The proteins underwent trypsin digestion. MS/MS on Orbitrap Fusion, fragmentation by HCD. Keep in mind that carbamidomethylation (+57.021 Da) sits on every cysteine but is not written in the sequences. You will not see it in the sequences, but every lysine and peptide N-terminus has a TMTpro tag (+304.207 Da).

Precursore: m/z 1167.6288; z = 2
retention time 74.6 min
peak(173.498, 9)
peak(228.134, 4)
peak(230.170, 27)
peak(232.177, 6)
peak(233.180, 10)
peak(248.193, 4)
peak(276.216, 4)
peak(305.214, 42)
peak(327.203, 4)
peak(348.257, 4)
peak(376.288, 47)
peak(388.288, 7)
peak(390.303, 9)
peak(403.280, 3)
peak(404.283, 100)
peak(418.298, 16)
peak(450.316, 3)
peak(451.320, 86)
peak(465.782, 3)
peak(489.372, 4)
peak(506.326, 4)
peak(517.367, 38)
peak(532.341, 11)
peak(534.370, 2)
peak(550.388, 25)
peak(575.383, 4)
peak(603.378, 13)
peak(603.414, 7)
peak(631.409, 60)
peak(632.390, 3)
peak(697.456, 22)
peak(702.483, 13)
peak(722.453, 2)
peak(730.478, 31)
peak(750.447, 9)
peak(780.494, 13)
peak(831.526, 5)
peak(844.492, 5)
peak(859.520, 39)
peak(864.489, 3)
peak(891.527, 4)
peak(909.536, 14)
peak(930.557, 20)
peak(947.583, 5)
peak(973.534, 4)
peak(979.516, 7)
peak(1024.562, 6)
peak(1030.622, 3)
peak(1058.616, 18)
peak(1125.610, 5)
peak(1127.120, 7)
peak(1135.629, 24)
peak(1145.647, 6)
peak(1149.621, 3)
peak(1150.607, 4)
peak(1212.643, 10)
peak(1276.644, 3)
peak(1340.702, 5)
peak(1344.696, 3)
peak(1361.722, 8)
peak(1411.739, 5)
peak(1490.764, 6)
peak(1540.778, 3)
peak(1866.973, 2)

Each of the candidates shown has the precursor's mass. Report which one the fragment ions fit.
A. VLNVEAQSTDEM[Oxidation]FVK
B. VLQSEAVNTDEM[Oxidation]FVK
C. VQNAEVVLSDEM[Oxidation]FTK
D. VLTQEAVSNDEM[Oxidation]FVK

A. The number of matched b and y ions is 16 for A, 10 for B, 3 for C and 9 for D.

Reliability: 0.99
Identified fragments: 228.134 = int. LN, 305.214 = whole tag, 327.203 = int. LNV, 376.288 = a1, 404.283 = b1, 451.320 = y1, 489.372 = a2, 517.367 = b2, 550.388 = y2, 603.414 = a3, 631.409 = b3, 697.456 = y3, 702.483 = a4, 730.478 = b4, 780.494 = y4-CH4SO, 831.526 = a5, 844.492 = y4, 859.520 = b5, 909.536 = y5-CH4SO, 930.557 = b6, 973.534 = y5, 1024.562 = y6-CH4SO, 1030.622 = a7, 1058.616 = b7, 1125.610 = y7-CH4SO, 1135.629 = precursor-CH4SO(2+), 1145.647 = b8, 1212.643 = y8-CH4SO, 1276.644 = y8, 1340.702 = y9-CH4SO, 1344.696 = b10-NH3, 1361.722 = b10, 1411.739 = y10-CH4SO, 1490.764 = b11, 1540.778 = y11-CH4SO, 1866.973 = y14-CH4SO